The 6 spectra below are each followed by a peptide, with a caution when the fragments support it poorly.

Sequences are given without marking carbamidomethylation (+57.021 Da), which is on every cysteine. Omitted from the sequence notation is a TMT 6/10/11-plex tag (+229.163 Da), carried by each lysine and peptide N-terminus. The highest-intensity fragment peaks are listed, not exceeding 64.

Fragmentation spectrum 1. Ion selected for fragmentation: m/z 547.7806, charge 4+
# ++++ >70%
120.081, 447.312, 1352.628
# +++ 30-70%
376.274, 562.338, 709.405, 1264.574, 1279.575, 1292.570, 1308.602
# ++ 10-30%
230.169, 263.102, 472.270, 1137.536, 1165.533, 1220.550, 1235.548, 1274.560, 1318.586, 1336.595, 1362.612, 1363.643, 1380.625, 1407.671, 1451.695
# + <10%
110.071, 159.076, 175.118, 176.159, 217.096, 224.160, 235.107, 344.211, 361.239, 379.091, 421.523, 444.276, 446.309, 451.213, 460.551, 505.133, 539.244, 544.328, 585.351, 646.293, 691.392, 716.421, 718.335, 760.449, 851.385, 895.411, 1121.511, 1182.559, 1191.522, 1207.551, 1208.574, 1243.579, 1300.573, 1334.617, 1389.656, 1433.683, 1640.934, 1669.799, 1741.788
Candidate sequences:
1. NQLTTNPENTVFDAK with a calcium ion in place of two protons (+37.947 Da) (unlocalised) [very likely, 90%]
Labelled peaks: 120.08 is imm. F; 224.16 is y(2)++; 230.17 is tag ion; 235.11 is int FD-CO; 263.10 is int FD; 344.21 is b(1); 376.27 is y(1); 379.09 is int NPE[Cation:Ca]; 444.28 is a(2); 447.31 is y(2); 472.27 is b(2); 544.33 is y(3)-H2O; 562.34 is y(3); 585.35 is b(3); 691.39 is y(4)-H2O; 709.41 is y(4); 1137.54 is a(8); 1165.53 is b(8); 1279.58 is b(9); 1352.63 is a(10); 1362.61 is b(10)-H2O; 1380.63 is b(10); 1741.79 is b(13)

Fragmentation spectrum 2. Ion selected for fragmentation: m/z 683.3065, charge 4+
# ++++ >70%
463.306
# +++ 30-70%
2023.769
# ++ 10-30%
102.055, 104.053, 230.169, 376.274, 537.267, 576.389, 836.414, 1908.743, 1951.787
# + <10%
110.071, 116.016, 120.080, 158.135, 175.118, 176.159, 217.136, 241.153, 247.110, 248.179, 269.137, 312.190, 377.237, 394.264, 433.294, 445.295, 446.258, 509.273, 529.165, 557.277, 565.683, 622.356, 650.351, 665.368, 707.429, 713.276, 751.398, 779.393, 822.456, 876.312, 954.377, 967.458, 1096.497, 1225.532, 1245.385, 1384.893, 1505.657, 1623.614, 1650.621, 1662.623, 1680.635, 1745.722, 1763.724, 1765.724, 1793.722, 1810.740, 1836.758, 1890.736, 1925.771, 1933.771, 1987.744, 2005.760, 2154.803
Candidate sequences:
1. FCLEGMEESGSEGLDDMISK plus a calcium ion in place of two protons (+37.947 Da), site not determined [very likely, 90%]
Labelled peaks: 102.06 is imm. E; 104.05 is imm. M; 120.08 is imm. F; 230.17 is tag ion; 376.27 is y(1); 377.24 is b(1); 445.30 is y(2)-H2O; 463.31 is y(2); 509.27 is a(2); 537.27 is b(2); 576.39 is y(3); 622.36 is a(3); 650.35 is b(3); 707.43 is y(4); 751.40 is a(4); 779.39 is b(4); 822.46 is y(5); 836.41 is b(5); 967.46 is b(6); 1096.50 is b(7); 1225.53 is b(8); 1505.66 is y(12); 1623.61 is b(12); 1662.62 is b(13)-H2O; 1680.64 is b(13); 1745.72 is y(14)-H2O; 1765.72 is a(14); 1793.72 is b(14); 1890.74 is b(15)-H2O; 1908.74 is b(15); 2005.76 is b(16)-H2O; 2023.77 is b(16); 2154.80 is b(17)

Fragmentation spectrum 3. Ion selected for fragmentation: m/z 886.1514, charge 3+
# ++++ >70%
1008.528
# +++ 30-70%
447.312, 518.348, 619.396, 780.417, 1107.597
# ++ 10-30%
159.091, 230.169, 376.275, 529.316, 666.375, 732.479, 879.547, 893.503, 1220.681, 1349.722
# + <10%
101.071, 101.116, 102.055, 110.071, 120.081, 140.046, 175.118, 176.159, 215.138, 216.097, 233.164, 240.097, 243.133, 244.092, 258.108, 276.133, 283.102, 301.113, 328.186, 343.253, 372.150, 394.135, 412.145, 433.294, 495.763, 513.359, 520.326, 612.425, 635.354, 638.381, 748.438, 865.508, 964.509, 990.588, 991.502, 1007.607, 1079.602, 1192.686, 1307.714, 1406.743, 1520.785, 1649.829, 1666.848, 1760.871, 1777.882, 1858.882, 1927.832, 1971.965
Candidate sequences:
1. LGEHNIDVLEGNEQFITAAK [likely, 75%]
Labelled peaks: 101.07 is imm. Q; 102.06 is imm. E; 110.07 is imm. H; 120.08 is imm. F; 215.14 is int IT; 216.10 is int NE-CO; 230.17 is tag ion; 240.10 is int EQ-H2O; 243.13 is int LE; 244.09 is int NE; 258.11 is int EQ; 276.13 is int QF; 283.10 is int EGN-H2O; 301.11 is int EGN; 328.19 is int IDV; 343.25 is b(1); 372.15 is int NEQ; 376.28 is y(1); 447.31 is y(2); 495.76 is b(7)-H2O++; 518.35 is y(3); 529.32 is b(3); 619.40 is y(4); 638.38 is a(4); 666.38 is b(4); 732.48 is y(5); 780.42 is b(5); 865.51 is a(6); 879.55 is y(6); 893.50 is b(6); 990.59 is y(7)-NH3; 991.50 is b(7)-NH3; 1007.61 is y(7); 1008.53 is b(7); 1079.60 is a(8); 1107.60 is b(8); 1192.69 is a(9); 1220.68 is b(9); 1307.71 is y(10); 1349.72 is b(10); 1406.74 is b(11); 1520.79 is b(12); 1649.83 is b(13); 1760.87 is b(14)-NH3; 1777.88 is b(14)

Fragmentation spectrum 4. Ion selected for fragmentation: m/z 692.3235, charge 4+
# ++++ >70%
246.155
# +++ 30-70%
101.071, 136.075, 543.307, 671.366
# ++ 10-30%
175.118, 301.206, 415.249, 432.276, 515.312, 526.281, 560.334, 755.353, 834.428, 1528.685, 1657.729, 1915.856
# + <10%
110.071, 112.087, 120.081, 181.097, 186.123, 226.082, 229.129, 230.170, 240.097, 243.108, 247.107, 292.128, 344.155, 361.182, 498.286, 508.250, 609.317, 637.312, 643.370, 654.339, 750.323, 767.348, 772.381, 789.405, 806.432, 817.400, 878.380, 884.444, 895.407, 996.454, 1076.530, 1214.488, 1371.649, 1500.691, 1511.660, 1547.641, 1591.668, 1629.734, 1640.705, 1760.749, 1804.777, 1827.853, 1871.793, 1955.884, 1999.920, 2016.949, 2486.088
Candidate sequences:
1. ANQQYQNVSVEELTQQMFDAR with a potassium ion in place of a proton (+37.956 Da) (unlocalised) [very likely, 90%]
Labelled peaks: 101.07 is imm. Q; 112.09 is imm. R-NH3; 120.08 is imm. F; 136.08 is imm. Y; 175.12 is y(1); 181.10 is y(3)++; 229.13 is y(2)-NH3; 230.17 is tag ion; 243.11 is int NQ; 246.16 is y(2); 292.13 is int QY; 301.21 is b(1); 344.16 is y(3)-NH3; 361.18 is y(3); 415.25 is b(2); 508.25 is y(4); 515.31 is a(3); 526.28 is b(3)-NH3; 543.31 is b(3); 643.37 is a(4); 654.34 is b(4)-NH3; 671.37 is b(4); 750.32 is y(6)-NH3; 767.35 is y(6); 806.43 is a(5); 817.40 is b(5)-NH3; 834.43 is b(5); 878.38 is y(7)-NH3; 895.41 is y(7); 996.45 is y(8); 1076.53 is b(7); 1591.67 is y(13); 1629.73 is a(12); 1640.71 is b(12)-NH3; 1657.73 is b(12); 1804.78 is y(15); 1999.92 is b(15)

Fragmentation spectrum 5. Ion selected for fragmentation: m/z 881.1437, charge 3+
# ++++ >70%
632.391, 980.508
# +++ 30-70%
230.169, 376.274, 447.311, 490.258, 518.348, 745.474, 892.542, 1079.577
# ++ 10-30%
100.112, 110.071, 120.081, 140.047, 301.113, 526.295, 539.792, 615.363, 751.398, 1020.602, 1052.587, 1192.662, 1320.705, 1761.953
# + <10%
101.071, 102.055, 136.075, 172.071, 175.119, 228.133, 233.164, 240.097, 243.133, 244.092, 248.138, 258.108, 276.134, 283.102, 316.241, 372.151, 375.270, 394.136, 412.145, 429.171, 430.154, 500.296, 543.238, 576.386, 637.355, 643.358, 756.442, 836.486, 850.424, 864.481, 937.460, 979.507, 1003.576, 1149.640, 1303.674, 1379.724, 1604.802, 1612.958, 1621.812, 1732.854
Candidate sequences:
1. LGEHNIDALEGNEQFINAAK [likely, 75%]
Labelled peaks: 101.07 is imm. Q; 102.06 is imm. E; 110.07 is imm. H; 120.08 is imm. F; 172.07 is int GN; 228.13 is int NI; 230.17 is tag ion; 240.10 is int EQ-H2O; 243.13 is int LE; 244.09 is int NE; 248.14 is int QF-CO; 258.11 is int EQ; 276.13 is int QF; 283.10 is int EGN-H2O; 301.11 is int EGN; 372.15 is int NEQ; 376.27 is y(1); 429.17 is int GNEQ; 430.15 is int EGNE; 447.31 is y(2); 518.35 is y(3); 615.36 is y(4)-NH3; 632.39 is y(4); 745.47 is y(5); 892.54 is y(6); 979.51 is y(16)-H2O++; 1003.58 is y(7)-NH3; 1020.60 is y(7); 1149.64 is y(8); 1303.67 is b(10)-H2O; 1320.71 is y(10)

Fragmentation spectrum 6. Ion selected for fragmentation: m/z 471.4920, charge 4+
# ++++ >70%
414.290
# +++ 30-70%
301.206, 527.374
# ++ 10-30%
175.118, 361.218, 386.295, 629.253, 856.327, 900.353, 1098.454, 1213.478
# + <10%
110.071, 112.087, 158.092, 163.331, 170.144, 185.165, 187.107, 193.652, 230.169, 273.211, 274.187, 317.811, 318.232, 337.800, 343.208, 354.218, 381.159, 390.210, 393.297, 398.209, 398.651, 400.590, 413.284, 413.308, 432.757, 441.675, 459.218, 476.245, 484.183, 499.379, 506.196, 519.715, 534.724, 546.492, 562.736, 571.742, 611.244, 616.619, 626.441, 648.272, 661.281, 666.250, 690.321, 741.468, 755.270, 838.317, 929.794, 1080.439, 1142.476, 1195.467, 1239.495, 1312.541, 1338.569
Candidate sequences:
1. AILVDLEPGTMDSVR + a calcium ion in place of two protons (+37.947 Da) (site open) [very likely, 90%]
Labelled peaks: 112.09 is imm. R-NH3; 158.09 is y(1)-NH3; 175.12 is y(1); 187.11 is int SV; 230.17 is tag ion; 273.21 is a(1); 274.19 is y(2); 301.21 is b(1); 343.21 is y(3)-H2O; 361.22 is y(3); 386.30 is a(2); 414.29 is b(2); 441.68 is y(8)-H2O++; 499.38 is a(3); 506.20 is y(9)-H2O++; 527.37 is b(3); 562.74 is y(10)-H2O++; 571.74 is y(10)++; 626.44 is b(4); 629.25 is y(11)++; 741.47 is b(5); 900.35 is y(8); 1142.48 is y(10); 1239.50 is y(11)-H2O; 1338.57 is y(12)-H2O

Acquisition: Taxonomy: Nematostella vectensis. Protease for the digest: trypsin. The spectra were recorded on Q Exactive.